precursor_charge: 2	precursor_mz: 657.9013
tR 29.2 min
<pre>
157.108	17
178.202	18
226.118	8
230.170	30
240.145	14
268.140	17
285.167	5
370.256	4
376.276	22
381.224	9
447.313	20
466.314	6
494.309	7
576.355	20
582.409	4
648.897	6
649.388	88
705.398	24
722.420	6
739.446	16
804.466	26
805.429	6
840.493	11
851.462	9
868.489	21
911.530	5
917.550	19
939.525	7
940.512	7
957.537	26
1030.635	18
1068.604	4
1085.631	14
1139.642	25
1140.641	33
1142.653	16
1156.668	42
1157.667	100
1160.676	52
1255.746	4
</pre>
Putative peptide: RQIIVEEAK(tmt) [99%]
Error: +0.8 ppm
Matched intensity: 50%
Precursor neutral mass: 1313.788 Da
Fragment assignments: whole tag = 230.170, b2-NH3 = 268.140, b2 = 285.167, a3 = 370.256, y1 = 376.276, b3-NH3 = 381.224, y2 = 447.313, b4-NH3 = 494.309, y3 = 576.355, prec-H2O^2+ = 648.897, prec-NH3^2+ = 649.388, y4 = 705.398, b6-NH3 = 722.420, b6 = 739.446, y5 = 804.466, a7 = 840.493, b7-NH3 = 851.462, b7 = 868.489, a8 = 911.530, y6 = 917.550, b8 = 939.525, y7 = 1030.635

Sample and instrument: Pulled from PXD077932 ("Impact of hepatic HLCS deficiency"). The sample was prepared from Mus musculus. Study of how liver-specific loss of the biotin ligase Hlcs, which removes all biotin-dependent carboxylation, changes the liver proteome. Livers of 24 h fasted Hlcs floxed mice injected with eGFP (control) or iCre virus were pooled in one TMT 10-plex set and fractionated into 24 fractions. Digested with trypsin. Instrument and fragmentation method: Orbitrap Fusion Lumos, HCD.